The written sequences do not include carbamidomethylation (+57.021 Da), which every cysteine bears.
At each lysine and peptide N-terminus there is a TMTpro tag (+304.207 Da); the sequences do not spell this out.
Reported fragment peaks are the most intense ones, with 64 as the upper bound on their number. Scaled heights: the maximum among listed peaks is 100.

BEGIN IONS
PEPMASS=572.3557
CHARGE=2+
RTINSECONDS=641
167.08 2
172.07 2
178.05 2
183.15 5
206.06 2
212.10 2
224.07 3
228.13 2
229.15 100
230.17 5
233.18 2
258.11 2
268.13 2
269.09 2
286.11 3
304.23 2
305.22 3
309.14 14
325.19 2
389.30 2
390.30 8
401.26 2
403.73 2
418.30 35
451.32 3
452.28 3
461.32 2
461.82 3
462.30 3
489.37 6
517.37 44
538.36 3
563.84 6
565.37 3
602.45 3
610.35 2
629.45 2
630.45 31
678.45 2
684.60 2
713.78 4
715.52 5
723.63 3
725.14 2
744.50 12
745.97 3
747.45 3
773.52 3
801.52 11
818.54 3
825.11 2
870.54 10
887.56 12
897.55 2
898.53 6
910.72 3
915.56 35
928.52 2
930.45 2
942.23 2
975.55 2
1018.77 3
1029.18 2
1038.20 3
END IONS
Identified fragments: {"229.15": "y2", "418.30": "b1", "517.37": "b2", "630.45": "b3", "744.50": "b4", "801.52": "b5", "915.56": "b6", "325.19": "y3-18", "897.55": "b6-18", "898.53": "b6-17", "390.30": "a1", "489.37": "a2", "602.45": "a3", "887.56": "a6", "563.84": "prec-17^2+", "172.07": "internal NG", "212.10": "internal NP", "228.13": "internal IN", "286.11": "internal NGN", "305.22": "intact tag"}
Plausible peptides:
#1 LVINGNPI (80%)
#2 LVLNGNPL (20%)

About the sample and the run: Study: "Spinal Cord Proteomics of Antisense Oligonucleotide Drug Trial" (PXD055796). The sample under study is from Homo sapiens. Sample details: run type: fraction series; material: spinal cord tissue; extract: high-pH reversed-phase peptide fraction; fraction: 05. Proteins were proteolysed with trypsin. The mass spectrometer used was Orbitrap Astral, with HCD as the fragmentation method.